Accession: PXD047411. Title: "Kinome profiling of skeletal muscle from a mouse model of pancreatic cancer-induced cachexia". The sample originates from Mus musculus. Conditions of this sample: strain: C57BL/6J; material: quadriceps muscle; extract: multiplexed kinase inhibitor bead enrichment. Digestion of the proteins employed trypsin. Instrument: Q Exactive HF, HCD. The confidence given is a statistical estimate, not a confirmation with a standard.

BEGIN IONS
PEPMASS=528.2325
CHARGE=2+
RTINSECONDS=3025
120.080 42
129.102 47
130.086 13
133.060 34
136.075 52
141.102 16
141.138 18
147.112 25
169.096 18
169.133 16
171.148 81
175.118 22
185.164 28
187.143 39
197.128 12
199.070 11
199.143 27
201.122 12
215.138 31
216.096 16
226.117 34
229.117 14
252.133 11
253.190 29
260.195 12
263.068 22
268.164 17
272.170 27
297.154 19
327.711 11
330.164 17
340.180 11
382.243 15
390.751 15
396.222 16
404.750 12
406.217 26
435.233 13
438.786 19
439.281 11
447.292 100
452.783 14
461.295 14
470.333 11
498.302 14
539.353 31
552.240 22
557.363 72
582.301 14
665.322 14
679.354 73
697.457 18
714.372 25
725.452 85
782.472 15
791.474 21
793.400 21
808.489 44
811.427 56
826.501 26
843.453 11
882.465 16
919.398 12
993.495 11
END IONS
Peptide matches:
- M(+15.99)DNPFYPR | 99%
Formula: C47H66N12O14S; Error: -3.6 ppm; Share of listed intensity explained: 19%; Backbone bonds with an ion: 6 of 7; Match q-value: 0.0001
Assignments: 175.118 = y1, 272.170 = y2, 435.233 = y3, 582.301 = y4, 679.354 = y5, 340.180 = y5(2+), 793.400 = y6, 263.068 = b2, 199.070 = b2-64, 120.080 = F immonium, 136.075 = Y immonium